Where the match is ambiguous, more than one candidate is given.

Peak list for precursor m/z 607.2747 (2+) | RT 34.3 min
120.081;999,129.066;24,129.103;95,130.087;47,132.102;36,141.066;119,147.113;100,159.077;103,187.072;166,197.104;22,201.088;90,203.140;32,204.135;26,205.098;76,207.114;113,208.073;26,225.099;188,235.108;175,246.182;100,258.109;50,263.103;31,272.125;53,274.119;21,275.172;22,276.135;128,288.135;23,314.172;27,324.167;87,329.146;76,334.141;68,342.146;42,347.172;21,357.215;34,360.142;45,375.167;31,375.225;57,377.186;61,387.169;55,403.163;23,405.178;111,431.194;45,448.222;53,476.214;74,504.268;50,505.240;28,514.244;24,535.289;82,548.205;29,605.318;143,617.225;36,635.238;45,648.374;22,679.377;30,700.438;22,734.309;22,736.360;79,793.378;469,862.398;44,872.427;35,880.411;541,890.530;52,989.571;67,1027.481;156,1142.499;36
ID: ADFSGMTEEVK - 0.99
PTMs: none
Formula: C51H80N12O20S
Monoisotopic mass: 1212.5333 Da
Precursor error: +1.3 ppm
Intensity explained: 64%
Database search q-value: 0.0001
Neutral mass: 1212.535 Da
Order taken from the database: none
Peak labels:
* 120.081 = immonium F
* 129.103 = y1-H2O
* 130.087 = y1-NH3
* 147.113 = y1
* 159.077 = a2
* 187.072 = b2
* 207.114 = int FS-CO
* 235.108 = int FS
* 246.182 = y2
* 263.103 = int DF
* 334.141 = b3
* 357.215 = y3-H2O
* 360.142 = int TEE
* 375.225 = y3
* 403.163 = b4-H2O
* 504.268 = y4
* 505.240 = y9-H2O++
* 514.244 = y9++
* 605.318 = y5
* 736.360 = y6
* 793.378 = y7
* 862.398 = y8-H2O
* 880.411 = y8
* 1027.481 = y9
* 1142.499 = y10
Probable co-eluting peptide: SHVLELPYAGK (2+, m/z 607.33): y2 204.135, b2 225.099, y3 275.172, b3 324.167, y5 535.289, y6 648.374, b6 679.377, y9 989.571

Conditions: The origin of the sample is Danio rerio. Experimental condition: material: gastrointestinal tract. The peptides result from digestion with trypsin. Precursors were fragmented using HCD; instrument: Q Exactive HF.